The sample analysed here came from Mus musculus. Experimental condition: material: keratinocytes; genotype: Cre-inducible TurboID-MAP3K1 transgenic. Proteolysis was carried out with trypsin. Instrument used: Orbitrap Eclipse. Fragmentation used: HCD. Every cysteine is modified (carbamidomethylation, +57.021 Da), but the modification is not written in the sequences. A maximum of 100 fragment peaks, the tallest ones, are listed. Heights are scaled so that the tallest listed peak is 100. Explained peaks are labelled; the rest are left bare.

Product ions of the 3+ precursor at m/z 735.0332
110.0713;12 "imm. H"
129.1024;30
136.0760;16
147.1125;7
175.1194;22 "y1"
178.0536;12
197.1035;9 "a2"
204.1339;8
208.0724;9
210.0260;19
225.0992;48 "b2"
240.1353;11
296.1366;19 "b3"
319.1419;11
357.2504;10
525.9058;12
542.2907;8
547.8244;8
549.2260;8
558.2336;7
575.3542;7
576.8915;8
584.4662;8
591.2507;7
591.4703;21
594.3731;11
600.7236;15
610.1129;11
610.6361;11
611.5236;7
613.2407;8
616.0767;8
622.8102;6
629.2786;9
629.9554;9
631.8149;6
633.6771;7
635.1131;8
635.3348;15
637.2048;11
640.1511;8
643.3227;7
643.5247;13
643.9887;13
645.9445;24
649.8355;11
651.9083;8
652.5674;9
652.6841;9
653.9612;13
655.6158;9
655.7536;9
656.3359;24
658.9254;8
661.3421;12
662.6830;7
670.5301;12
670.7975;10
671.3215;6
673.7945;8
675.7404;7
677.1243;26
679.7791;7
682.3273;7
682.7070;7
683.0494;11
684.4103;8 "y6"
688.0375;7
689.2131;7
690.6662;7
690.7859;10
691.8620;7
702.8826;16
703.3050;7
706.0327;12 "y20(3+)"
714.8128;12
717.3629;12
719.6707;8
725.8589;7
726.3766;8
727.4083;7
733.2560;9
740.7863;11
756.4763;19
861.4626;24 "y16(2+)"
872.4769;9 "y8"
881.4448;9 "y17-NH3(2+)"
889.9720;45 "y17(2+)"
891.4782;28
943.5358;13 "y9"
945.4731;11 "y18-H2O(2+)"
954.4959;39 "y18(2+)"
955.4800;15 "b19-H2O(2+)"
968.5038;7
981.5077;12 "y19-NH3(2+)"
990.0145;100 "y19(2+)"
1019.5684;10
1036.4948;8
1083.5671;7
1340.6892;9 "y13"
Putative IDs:
* SHAEGPQRPGQDATSPLTPTR: fairly high
Modified residues: none
Formula: C91H147N31O33
Calculated monoisotopic mass: 2202.0778 Da
Matched intensity: 33%
Cleavages seen: 10 of 20
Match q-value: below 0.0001
Protein: Crystallin beta-gamma domain containing 1 (Crybg1, A0A0G2JG52)
Location: 1012-1032
Species: Mus musculus
Neutral mass: 2202.078 Da